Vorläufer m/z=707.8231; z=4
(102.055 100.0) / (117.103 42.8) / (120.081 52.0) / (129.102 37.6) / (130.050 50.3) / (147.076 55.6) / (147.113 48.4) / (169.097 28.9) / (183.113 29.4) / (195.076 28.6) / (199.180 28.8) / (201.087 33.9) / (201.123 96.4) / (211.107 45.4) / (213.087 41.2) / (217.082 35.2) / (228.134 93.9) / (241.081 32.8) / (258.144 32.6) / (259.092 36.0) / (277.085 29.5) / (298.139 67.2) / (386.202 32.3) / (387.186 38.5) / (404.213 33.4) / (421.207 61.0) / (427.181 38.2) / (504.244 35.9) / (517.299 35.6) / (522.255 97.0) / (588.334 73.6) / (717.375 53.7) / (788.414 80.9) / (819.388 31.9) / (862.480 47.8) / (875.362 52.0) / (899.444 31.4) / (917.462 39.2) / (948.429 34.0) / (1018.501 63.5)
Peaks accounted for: {"y1 +K": 147.113, "y3 +QE": 404.213, "y4 +L": 517.299, "y5 +A": 588.334, "y6 +E": 717.375, "y7 +A": 788.414, "y9 +TE": 1018.501, "b2 +VQ": 228.134, "y1-H2O": 129.102, "y2-H2O": 258.144, "y3-H2O": 386.202, "y3-NH3": 387.186, "y8-H2O": 899.444, "b2-NH3": 211.107, "PAE internal": 298.139, "PPPE internal": 421.207, "PAEE internal": 427.181, "PPPET internal": 522.255, "imm. E": 102.055}
Top candidate: VQPPPETPAEEEM(+15.99)ETETEAEALQEK
Certainty: probable
Close rivals: none
Mods: oxidation on M13; Molecular formula: C118H186N28O50S; Calculated mass: 2827.2593 Da; Mass error: +1.4 ppm; Matched intensity: 55%; Cleavages seen: 8 of 24; Species: Homo sapiens; Observed mass: 2827.263 Da; Residues the ladder does not order: V1-Q2, P3-E16, T17-E18, Q23-E24

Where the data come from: Organism: Homo sapiens. Conditions of this sample: material: T lymphocyte nuclei; extract: TiO2 phosphopeptide enrichment; silac mix: resting vs IL-2 stimulated 5 min. The digest was prepared with trypsin. Ion dissociation was performed by HCD.